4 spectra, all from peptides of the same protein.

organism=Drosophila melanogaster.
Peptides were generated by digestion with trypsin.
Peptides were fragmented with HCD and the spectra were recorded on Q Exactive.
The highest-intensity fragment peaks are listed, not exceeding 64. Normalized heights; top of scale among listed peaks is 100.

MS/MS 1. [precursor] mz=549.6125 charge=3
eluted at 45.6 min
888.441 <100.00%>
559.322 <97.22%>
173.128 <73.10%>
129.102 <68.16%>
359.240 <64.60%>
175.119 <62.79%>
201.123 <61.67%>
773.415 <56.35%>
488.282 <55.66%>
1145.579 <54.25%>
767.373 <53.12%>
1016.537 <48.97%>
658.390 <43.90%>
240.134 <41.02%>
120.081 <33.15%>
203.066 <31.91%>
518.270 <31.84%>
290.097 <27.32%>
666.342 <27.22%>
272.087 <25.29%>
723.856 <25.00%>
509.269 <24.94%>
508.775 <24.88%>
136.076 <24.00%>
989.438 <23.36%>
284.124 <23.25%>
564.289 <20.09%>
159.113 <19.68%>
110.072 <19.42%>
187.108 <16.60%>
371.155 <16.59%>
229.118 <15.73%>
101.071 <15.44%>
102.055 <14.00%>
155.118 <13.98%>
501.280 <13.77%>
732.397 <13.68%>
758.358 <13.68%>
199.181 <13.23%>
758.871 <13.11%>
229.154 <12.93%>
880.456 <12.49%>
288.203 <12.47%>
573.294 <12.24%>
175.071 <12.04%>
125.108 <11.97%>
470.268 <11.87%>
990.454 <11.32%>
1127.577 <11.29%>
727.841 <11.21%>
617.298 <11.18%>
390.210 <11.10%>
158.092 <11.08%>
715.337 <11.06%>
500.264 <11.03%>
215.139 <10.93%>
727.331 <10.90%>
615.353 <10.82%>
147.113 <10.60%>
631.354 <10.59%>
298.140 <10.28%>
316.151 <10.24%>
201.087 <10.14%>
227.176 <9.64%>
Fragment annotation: 175.119 y1 +R | 288.203 y2 +L | 359.240 y3 +A | 488.282 y4 +E | 559.322 y5 +A | 658.390 y6 +V | 773.415 y7 +D | 888.441 y8 +D | 1016.537 y9 +K | 508.775 y9++ | 1145.579 y10 +E | 573.294 y10++ | 666.342 y12++ +SV | 723.856 y13++ +D | 767.373 y14++ +S | 201.123 b2 +LS | 316.151 b3 +D | 989.438 b9 | 158.092 y1-NH3 | 470.268 y4-H2O | 500.264 y9-NH3++ | 1127.577 y10-H2O | 564.289 y10-H2O++ | 715.337 y13-NH3++ | 298.140 b3-H2O | 173.128 a2 | 159.113 SV-CO internal | 175.071 SD-CO internal | 187.108 SV internal | 201.087 AE internal | 203.066 SD internal | 229.118 VE internal | 272.087 SDS-H2O internal | 290.097 SDS internal | 102.055 imm(E)
Suggested sequence: LSDSVEKDDVAEALR
Estimated confidence: 0.99

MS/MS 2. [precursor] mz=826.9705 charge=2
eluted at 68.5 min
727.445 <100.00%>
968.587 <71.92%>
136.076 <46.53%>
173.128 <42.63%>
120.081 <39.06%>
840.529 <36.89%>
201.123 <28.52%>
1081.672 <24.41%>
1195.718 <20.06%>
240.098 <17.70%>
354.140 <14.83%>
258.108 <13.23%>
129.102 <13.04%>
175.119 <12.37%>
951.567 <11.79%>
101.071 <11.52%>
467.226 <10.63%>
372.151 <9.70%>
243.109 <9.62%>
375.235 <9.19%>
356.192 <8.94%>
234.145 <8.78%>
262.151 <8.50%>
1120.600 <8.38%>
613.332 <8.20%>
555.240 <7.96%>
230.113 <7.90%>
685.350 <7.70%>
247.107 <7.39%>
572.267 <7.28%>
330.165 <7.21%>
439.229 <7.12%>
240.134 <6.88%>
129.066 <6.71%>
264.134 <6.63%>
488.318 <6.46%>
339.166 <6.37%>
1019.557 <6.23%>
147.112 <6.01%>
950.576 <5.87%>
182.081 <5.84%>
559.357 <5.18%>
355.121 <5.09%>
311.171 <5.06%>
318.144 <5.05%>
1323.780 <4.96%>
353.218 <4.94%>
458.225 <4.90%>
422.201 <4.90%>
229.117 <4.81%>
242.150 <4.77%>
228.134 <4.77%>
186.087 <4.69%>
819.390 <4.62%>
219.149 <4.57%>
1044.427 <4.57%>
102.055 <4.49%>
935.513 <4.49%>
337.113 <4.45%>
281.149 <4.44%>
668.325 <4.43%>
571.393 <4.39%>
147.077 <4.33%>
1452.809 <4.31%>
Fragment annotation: 175.119 y1 +R | 262.151 y2 +S | 375.235 y3 +L | 488.318 y4 +L | 559.357 y5 +A | 727.445 y7 +PA | 840.529 y8 +L | 968.587 y9 +Q | 1081.672 y10 +I | 1195.718 y11 +N | 1323.780 y12 +Q | 1452.809 y13 +E | 201.123 b2 +TV | 330.165 b3 +E | 458.225 b4 +Q | 572.267 b5 +N | 685.350 b6 +I | 950.576 y9-H2O | 951.567 y9-NH3 | 555.240 b5-NH3 | 668.325 b6-NH3 | 173.128 a2 | 228.134 NI internal | 229.117 VE internal | 230.113 EQ-CO internal | 240.098 EQ-H2O internal | 240.134 PAA internal | 242.150 IQ internal | 243.109 QN internal | 258.108 EQ internal | 353.218 LPAA internal | 354.140 EQN-H2O internal | 356.192 QNI internal | 372.151 EQN internal | 101.071 imm(Q) | 102.055 imm(E)
Suggested sequence: TVEQNIQLPAALLSR
Estimated confidence: 0.99

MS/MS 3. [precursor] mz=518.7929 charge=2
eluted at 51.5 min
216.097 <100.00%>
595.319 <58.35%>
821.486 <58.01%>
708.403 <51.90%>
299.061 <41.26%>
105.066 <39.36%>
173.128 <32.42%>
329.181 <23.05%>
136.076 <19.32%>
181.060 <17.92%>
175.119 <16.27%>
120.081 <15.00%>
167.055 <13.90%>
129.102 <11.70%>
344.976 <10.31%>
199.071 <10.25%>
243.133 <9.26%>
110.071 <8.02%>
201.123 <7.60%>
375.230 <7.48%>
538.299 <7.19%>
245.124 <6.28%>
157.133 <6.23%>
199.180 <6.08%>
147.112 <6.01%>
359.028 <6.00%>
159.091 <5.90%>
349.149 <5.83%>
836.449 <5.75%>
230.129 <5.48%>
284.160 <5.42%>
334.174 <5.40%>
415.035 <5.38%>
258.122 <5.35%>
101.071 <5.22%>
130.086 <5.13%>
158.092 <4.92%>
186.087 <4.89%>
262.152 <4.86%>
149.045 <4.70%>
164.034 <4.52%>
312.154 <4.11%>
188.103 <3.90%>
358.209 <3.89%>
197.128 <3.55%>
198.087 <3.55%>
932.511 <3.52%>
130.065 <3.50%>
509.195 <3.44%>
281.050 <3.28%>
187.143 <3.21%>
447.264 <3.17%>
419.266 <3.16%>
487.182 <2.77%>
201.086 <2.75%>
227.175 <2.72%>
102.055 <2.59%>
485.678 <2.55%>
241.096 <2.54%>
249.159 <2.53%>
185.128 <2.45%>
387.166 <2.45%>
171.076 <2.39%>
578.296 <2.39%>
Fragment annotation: 175.119 y1 +R | 262.152 y2 +S | 375.230 y3 +I | 538.299 y4 +Y | 595.319 y5 +G | 708.403 y6 +L | 821.486 y7 +L | 216.097 b2 +SQ | 329.181 b3 +L | 158.092 y1-NH3 | 245.124 y2-NH3 | 358.209 y3-NH3 | 578.296 y5-NH3 | 932.511 y8-NH3 | 198.087 b2-H2O | 199.071 b2-NH3 | 312.154 b3-NH3 | 188.103 a2 | 173.128 IS-CO internal | 199.180 LL-CO internal | 201.123 IS internal | 227.175 LL internal | 334.174 LGY internal | 101.071 imm(Q) | 136.076 imm(Y)
Suggested sequence: SQLLGYISR
Estimated confidence: 0.99

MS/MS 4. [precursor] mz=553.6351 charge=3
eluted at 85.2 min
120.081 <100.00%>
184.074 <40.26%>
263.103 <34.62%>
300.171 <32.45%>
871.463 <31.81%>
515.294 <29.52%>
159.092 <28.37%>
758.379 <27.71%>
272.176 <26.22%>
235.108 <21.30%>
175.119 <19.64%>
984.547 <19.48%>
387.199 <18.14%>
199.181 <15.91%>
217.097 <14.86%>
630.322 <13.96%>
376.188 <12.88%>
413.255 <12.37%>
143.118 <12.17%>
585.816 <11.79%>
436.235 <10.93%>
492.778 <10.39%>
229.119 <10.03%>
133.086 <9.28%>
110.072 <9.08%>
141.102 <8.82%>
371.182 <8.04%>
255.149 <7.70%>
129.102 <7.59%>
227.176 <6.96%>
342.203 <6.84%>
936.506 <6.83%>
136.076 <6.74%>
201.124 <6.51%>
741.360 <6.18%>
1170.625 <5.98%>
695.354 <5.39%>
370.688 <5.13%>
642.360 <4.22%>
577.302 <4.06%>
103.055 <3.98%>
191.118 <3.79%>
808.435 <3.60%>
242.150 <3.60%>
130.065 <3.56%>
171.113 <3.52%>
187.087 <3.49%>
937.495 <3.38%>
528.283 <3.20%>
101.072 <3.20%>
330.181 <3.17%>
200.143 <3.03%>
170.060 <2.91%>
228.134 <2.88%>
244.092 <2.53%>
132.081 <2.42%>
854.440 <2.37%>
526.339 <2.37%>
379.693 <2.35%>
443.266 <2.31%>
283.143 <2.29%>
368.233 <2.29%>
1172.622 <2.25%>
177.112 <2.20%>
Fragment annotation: 175.119 y1 +R | 387.199 y3 +PD | 515.294 y4 +K | 630.322 y5 +D | 758.379 y6 +Q | 379.693 y6++ | 871.463 y7 +I | 436.235 y7++ | 984.547 y8 +L | 492.778 y8++ | 1170.625 y9 +W | 585.816 y9++ | 642.360 y10++ +L | 263.103 b2 +FD | 376.188 b3 +L | 741.360 y6-NH3 | 370.688 y6-H2O++ | 371.182 y6-NH3++ | 854.440 y7-NH3 | 577.302 y9-NH3++ | 235.108 a2 | 199.181 LL-CO internal | 201.124 DL-CO internal | 227.176 LL internal | 229.119 DL internal | 242.150 IQ internal | 244.092 QD internal | 272.176 LW-CO internal | 300.171 LW internal | 342.203 DLL internal | 413.255 LLW internal | 526.339 LLWL internal | 528.283 DLLW internal | 101.072 imm(Q) | 120.081 imm(F) | 159.092 imm(W)
Suggested sequence: FDLLWLIQDKPDR
Estimated confidence: 0.99

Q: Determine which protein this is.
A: DNA replication licensing factor Mcm7 (Mcm7, Q9XYU0).

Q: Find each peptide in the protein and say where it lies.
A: SQLLGYISR (388-396), TVEQNIQLPAALLSR (500-514), FDLLWLIQDKPDR (515-527), LSDSVEKDDVAEALR (621-635).

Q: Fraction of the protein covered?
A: Covered residues: 52/720 (7%).